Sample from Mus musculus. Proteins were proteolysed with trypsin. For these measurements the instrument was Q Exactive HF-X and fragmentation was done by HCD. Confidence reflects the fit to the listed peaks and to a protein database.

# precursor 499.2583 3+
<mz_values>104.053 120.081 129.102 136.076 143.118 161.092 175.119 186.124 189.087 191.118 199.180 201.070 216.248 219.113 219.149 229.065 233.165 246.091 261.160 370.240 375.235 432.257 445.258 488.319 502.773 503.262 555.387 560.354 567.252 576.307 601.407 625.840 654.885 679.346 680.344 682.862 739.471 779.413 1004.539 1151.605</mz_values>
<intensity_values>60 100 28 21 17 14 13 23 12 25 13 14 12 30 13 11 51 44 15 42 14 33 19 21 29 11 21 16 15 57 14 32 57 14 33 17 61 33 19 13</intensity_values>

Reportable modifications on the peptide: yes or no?
Modifications to report: none.

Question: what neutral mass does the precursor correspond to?
1494.753 Da; that is (m/z − 1.00728) times 3.

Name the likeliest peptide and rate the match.
1. MNVFDTDLKGLSR (0.99)

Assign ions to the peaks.
175.12 = y1, 375.24 = y3, 432.26 = y4, 560.35 = y5, 445.26 = y8++, 1004.54 = y9, 502.77 = y9++, 1151.61 = y10, 576.31 = y10++, 625.84 = y11++, 682.86 = y12++, 246.09 = b2, 229.07 = b2-NH3, 186.12 = KG internal, 104.05 = imm M, 120.08 = imm F

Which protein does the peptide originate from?
Sarcoplasmic/endoplasmic reticulum calcium ATPase 3 (Atp2a3, Q64518), residues 452 to 464.

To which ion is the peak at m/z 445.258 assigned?
m/z 445.258 corresponds to y8++, i.e. the last 8 residues (TDLKGLSR), charge 2+.

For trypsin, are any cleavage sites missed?
After K9; 1 in total.